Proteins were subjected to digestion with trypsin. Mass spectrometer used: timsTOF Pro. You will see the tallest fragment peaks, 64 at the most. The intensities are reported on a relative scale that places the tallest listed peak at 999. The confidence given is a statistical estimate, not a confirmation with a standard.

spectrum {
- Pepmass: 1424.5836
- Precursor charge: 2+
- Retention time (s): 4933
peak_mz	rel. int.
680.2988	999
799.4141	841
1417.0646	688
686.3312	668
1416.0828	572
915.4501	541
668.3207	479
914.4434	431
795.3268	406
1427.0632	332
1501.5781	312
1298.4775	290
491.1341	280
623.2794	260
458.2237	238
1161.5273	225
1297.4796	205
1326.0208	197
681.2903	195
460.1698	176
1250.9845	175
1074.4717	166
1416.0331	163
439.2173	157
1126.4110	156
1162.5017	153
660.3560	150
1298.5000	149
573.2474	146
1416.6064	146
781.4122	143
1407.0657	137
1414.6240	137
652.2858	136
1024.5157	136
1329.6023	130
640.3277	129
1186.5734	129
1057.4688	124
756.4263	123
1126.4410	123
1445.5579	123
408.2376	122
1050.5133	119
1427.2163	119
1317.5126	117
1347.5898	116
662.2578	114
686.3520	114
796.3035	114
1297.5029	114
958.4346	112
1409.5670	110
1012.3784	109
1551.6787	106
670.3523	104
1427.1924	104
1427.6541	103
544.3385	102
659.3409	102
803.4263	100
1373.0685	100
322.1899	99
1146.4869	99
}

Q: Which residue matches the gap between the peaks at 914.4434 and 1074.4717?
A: The difference is 160.0283, which corresponds to cysteine (C) with carbamidomethylation, residue mass 160.0306.

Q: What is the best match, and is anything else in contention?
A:
#1 LSEQDLIDC[Carbamidomethyl]SWGFGNNGC[Carbamidomethyl]DGGEDFR	very high

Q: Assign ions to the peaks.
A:
322.1899: y2
458.2237: b4
460.1698: int(SEQD)
573.2474: b5
623.2794: y5
668.3207: b6-H2O
680.2988: y6
686.3312: b6
781.4122: b7-H2O
795.3268: y7
799.4141: b7
914.4434: b8
1012.3784: y9
1057.4688: b9-NH3
1074.4717: b9
1126.4110: y10
1161.5273: b10
1250.9845: y22-H2O++
1297.4796: y12
1298.4775: y12 13C
1329.6023: b11-H2O
1347.5898: b11
1416.0828: precursor-NH3++
1501.5781: y14
1551.6787: b13

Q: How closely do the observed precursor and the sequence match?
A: Error +0.9 ppm vs. calculated m/z 1424.5823.

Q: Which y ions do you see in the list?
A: y2, y5, y6, y7, y9, y10, y12 and y14.

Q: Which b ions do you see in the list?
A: b4, b5, b6, b7, b8, b9, b10, b11 and b13.

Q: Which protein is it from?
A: Counting factor associated protein D (EDS130_LOCUS203, A0A813TH27, Adineta ricciae), residues 378 to 402 (shared; other genes: 8).